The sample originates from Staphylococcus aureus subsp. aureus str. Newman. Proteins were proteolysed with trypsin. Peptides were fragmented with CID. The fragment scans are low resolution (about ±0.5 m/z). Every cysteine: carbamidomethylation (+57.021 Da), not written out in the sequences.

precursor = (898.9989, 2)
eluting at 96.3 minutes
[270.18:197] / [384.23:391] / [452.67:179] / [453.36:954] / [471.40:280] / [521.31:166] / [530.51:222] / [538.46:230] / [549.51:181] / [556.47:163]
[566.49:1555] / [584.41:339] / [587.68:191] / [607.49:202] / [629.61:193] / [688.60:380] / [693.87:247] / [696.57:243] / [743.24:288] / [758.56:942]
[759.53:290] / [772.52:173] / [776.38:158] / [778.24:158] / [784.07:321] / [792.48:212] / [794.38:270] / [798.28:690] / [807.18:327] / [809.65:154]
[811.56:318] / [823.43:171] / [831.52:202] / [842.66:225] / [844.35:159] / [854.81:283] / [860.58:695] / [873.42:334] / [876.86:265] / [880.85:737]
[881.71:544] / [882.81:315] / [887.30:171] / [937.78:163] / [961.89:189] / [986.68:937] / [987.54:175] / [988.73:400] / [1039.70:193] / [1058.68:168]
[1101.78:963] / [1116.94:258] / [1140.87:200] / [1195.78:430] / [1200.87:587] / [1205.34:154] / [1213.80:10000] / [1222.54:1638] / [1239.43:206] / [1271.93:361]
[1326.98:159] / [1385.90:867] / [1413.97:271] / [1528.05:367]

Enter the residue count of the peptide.
The peptide is 16 residues long.

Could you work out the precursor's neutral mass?
It is 1795.983 Da, since (m/z − 1.00728) × 2 gives that value.

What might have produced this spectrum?
IAQVNAVDLDEVLNRK
Match confidence: 99%

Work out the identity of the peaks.
y9	1101.78
y6	758.56
y8	986.68
y12	1385.90
y10	1200.87
y11	1271.93
y14(2+)	807.18
b8	811.56
y6 isotope	759.53
y13(2+)	743.24
b7	696.57
y15(2+)	842.66
y4	530.51
b10	1039.70
y8 isotope	987.54

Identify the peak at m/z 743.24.
That peak, m/z 743.24, is y13(2+): the last 13 residues (VNAVDLDEVLNRK), charge 2+.

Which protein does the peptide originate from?
Probable manganese-dependent inorganic pyrophosphatase (ppaC, P65752), residues 216 to 231.

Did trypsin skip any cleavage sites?
1, C-terminal to R15.